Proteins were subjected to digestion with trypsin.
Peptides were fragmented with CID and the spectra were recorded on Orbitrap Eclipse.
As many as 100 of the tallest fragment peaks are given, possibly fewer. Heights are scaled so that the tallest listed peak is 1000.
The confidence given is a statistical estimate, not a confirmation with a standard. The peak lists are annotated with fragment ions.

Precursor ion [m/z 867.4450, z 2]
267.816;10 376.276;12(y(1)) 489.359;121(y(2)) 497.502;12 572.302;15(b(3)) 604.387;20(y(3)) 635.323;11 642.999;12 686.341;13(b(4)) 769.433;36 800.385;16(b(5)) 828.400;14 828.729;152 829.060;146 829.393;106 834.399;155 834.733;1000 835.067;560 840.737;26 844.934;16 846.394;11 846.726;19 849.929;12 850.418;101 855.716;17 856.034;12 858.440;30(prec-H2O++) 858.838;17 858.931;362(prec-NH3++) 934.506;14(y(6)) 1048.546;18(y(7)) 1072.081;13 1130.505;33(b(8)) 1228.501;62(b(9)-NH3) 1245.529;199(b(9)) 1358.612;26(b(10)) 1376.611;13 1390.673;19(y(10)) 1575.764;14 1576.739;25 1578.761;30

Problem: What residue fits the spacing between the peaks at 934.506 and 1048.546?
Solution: Observed 114.040, residue mass 114.043, matched to asparagine (N).

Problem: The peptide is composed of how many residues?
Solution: Its length is 11 residues.

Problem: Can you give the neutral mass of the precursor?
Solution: It comes to 1732.875 Da, via (m/z − 1.00728) × 2.

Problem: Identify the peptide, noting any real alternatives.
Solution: [+229.1629]-NNNNNSNEDLK[+229.1629] (0.99)

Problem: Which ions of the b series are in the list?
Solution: b3, b4, b5, b8, b9 and b10.

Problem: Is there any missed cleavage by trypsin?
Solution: The peptide contains none.

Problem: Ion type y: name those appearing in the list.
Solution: y1, y2, y3, y6, y7 and y10.

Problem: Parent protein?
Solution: non-specific serine/threonine protein kinase (PF3D7_1121900, Q8IIE7), residues 214 to 224.